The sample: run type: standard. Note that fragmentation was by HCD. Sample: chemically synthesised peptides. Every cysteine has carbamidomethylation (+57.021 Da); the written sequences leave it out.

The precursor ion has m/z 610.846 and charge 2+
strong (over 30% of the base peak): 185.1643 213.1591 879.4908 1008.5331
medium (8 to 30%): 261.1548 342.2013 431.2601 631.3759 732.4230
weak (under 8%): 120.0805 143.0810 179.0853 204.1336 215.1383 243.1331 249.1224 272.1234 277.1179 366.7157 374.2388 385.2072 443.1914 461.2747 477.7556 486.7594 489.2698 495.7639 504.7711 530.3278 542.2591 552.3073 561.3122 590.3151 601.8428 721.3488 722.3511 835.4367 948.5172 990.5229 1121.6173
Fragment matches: y2 +GK 204.1336; y3 +G 261.1548; y4 +I 374.2388; y5 +G 431.2601; y6 +V 530.3278; y7 +T 631.3759; y8 +T 732.4230; y8++ 366.7157; y9 +F 879.4908; y10 +E 1008.5331; y10++ 504.7711; y11 +I 1121.6173; y11++ 561.3122; b2 +VI 213.1591; b3 +E 342.2013; b4 +F 489.2698; b5 +T 590.3151; y10-H2O 990.5229; y10-H2O++ 495.7639; y11-H2O++ 552.3073; a2 185.1643; a4 461.2747; precursor-H2O++ 601.8428; int IE-CO 215.1383; int IE 243.1331; int FT 249.1224; int EF 277.1179; imm F 120.0805
First choice: VIEFTTVGIGGK, 0.99
PTMs: none; Chemical formula: C56H93N13O17; Measured neutral mass: 1219.677 Da; Order not shown by the fragments: G11-K12